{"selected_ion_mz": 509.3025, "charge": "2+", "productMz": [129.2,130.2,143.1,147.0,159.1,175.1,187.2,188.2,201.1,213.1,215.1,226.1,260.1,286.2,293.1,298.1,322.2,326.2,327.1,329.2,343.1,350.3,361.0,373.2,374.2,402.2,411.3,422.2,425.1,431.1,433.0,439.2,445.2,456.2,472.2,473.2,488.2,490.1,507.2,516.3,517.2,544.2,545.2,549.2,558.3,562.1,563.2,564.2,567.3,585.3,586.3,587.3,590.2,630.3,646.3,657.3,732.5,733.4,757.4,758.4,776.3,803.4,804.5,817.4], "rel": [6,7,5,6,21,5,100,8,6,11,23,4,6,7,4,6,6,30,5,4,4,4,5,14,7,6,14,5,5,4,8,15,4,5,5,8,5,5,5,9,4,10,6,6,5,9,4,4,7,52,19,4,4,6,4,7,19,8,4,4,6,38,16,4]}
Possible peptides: {"TIAFPDLLK": 0.70, "TLAFPDLLK": 0.30}
The I/L forms fit the peaks equally well.
Measured neutral mass: 1016.590 Da
Marked peaks for the leading candidate: y1 = 147.0; a2 = 187.2; b2 = 215.1; y2 = 260.1; b3 = 286.2; y3 = 373.2; y4 = 488.2; y5-H2O = 567.3; y5 = 585.3; y5 isotope = 586.3; y6 = 732.5; y6 isotope = 733.4; y7 = 803.4; y7 isotope = 804.5

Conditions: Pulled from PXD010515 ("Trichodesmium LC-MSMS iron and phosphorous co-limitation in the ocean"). The sample is from Trichodesmium erythraeum IMS101. The sample: strain: IMS101. Enzyme used for proteolysis: trypsin. Source instrument: Orbitrap Fusion. Fragment tolerance: 0.5 m/z.